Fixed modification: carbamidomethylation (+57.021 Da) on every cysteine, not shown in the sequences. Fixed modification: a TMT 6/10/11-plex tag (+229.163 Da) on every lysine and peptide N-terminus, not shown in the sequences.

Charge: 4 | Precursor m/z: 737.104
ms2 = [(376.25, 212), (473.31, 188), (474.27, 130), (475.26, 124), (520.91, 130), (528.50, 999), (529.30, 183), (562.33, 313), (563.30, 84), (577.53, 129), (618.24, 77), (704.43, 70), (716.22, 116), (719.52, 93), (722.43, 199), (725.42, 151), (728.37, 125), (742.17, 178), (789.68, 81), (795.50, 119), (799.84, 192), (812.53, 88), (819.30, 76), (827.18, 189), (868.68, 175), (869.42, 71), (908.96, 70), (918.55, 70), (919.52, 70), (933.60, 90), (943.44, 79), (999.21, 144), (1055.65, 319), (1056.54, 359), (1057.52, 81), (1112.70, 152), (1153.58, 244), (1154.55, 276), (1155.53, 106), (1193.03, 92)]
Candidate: MPCPQGCPESLHELMNLCWK
Probability: 0.90
Molecular formula: C121[13C]8H203N31[15N]2O35S5
Calculated monoisotopic mass: 2944.3932 Da
Intensity explained: 29%
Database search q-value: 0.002
Observed mass: 2944.387 Da
Ion assignments: 376.25 y1, 562.33 y2, 563.30 y2 13C, 618.24 b3, 704.43 y3-H2O, 722.43 y3, 812.53 b12^2, 933.60 b14^2, 943.44 y13^2, 999.21 b15^2, 1055.65 b16^2, 1112.70 b17^2, 1193.03 b18^2

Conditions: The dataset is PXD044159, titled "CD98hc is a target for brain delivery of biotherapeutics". Sample organism: Homo sapiens. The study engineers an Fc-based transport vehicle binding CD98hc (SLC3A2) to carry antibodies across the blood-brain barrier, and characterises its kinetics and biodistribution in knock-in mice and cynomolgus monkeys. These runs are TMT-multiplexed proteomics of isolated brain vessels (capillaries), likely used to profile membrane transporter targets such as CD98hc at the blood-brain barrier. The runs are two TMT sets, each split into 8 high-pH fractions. The proteins had been digested by trypsin. Precursors were fragmented using CID; instrument: Orbitrap Fusion. Fragment m/z values are accurate only to about 0.5.